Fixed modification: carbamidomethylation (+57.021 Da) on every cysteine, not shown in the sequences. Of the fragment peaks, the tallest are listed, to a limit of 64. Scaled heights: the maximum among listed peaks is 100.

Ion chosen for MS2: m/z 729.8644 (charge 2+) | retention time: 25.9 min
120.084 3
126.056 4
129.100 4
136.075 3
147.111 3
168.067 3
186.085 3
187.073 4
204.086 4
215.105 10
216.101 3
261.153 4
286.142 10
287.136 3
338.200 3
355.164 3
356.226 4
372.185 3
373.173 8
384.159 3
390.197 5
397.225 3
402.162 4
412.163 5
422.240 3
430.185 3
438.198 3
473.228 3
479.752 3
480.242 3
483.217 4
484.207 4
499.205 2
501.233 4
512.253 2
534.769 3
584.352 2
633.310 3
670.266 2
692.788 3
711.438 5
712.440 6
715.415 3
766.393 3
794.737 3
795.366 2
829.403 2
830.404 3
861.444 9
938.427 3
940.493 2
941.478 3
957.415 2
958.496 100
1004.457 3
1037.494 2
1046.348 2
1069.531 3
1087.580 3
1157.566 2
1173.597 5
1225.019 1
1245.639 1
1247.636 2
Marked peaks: y1 +K at 147.111, y3 +FQ at 422.240, y7 at 861.444, y8 +P at 958.496, y8^2 at 479.752, y10 +SQ at 1173.597, b2 +VD at 215.105, b3 +A at 286.142, b4 +S at 373.173, b5 +Q at 501.233, b9 at 938.427, b10 +V at 1037.494, y8-H2O at 940.493, y8-NH3 at 941.478, y9-NH3 at 1069.531, y9-H2O^2 at 534.769, b4-H2O at 355.164, b5-H2O at 483.217, b5-NH3 at 484.207, int DA at 187.073, int SQ at 216.101, int ASQ at 287.136, int DASQ at 402.162, int PPNE at 438.198
Proposed peptides:
* VDASQPPNEVFQK (prob. 0.99)
Modified residues: none
Molecular formula: C64H99N17O22
Precursor mass error: -0.6 ppm
Bond coverage: 8 of 12
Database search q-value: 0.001
Source protein: Adenylate kinase (A0A1Z5KWL6)
Protein positions: 223-235
Observed mass: 1457.714 Da

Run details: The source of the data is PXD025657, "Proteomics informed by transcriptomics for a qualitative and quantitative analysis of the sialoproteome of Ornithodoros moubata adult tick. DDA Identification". The sample was obtained from Ornithodoros moubata. Experimental condition: material: saliva; time: adult. Digested with trypsin. Instrument for these spectra: TripleTOF 6600.